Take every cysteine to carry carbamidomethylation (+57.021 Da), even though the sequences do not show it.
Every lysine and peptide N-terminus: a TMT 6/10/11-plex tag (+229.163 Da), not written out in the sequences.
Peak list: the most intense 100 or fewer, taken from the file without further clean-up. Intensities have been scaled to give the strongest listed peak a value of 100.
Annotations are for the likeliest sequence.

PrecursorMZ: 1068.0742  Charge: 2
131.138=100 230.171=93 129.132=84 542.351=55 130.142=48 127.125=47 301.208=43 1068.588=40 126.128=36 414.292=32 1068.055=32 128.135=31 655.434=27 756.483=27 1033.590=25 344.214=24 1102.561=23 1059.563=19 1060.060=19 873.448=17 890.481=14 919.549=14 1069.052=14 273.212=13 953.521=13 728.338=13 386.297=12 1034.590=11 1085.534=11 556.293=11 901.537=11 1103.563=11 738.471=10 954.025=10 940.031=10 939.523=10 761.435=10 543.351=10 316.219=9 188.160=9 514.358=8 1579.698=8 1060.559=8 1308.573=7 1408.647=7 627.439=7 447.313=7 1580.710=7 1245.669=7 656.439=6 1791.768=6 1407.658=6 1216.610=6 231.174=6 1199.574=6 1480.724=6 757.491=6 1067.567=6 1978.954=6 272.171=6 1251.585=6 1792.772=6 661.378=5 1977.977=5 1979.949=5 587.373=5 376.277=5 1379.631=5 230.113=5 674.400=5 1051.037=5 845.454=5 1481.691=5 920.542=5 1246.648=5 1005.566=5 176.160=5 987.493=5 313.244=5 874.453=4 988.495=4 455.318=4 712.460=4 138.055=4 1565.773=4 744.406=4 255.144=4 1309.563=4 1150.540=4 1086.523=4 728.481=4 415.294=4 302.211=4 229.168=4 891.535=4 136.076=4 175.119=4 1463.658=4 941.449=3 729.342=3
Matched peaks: 230.113 y2, 587.373 y3, 674.400 y4, 761.435 y5, 890.481 y6, 1102.561 y8, 1216.610 y9, 1480.724 y11, 301.208 b1, 414.292 b2, 542.351 b3, 655.434 b4, 756.483 b5, 919.549 b6, 1033.590 b7, 1245.669 b9, 953.521 b13(2+), 744.406 y5-NH3, 873.448 y6-NH3, 987.493 y7-H2O, 1085.534 y8-NH3, 1199.574 y9-NH3, 738.471 b5-H2O, 901.537 b6-H2O, 273.212 a1, 386.297 a2, 514.358 a3, 627.439 a4, 1059.563 precursor-NH3(2+), 455.318 internal KP, 661.378 internal ESSK, 136.076 imm Y, 230.171 whole tag, 126.128 reporter, 127.125 reporter, 128.135 reporter, 129.132 reporter, 130.142 reporter, 131.138 reporter, 231.174 whole tag iso1, 302.211 b1 iso1, 415.294 b2 iso1, 543.351 b3 iso1, 656.439 b4 iso1, 757.491 b5 iso1, 874.453 y6-NH3 iso1, 954.025 b13(2+) iso1, 988.495 y7-H2O iso1, 1034.590 b7 iso1, 1060.060 precursor-NH3(2+) iso1, 1060.559 precursor-NH3(2+) iso2, 1103.563 y8 iso1
ID: AIQLTYNPDESSKPN
Reliability: 0.99
Modified residues: only the fixed ones
Formula: C88[13C]8H153N21[15N]2O31
Share of listed intensity explained: 73%
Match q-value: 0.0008
From protein: Fibrinogen gamma chain (FGG, P02679)
Location: 89-103
Precursor neutral mass: 2134.134 Da
Termini: one end was not made by the enzyme
Residues the ladder does not order: P8-D9, P14-N15

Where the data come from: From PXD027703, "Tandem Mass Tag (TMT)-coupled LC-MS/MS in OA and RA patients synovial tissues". The sample comes from Homo sapiens. Recorded for this sample: run type: fraction series; material: synovial tissue; mixed groups: rheumatoid arthritis pools and osteoarthritis pools; extract: high pH reversed-phase peptide fraction. Peptides were produced with trypsin as the protease. Acquisition details: instrument Q Exactive, fragmentation HCD.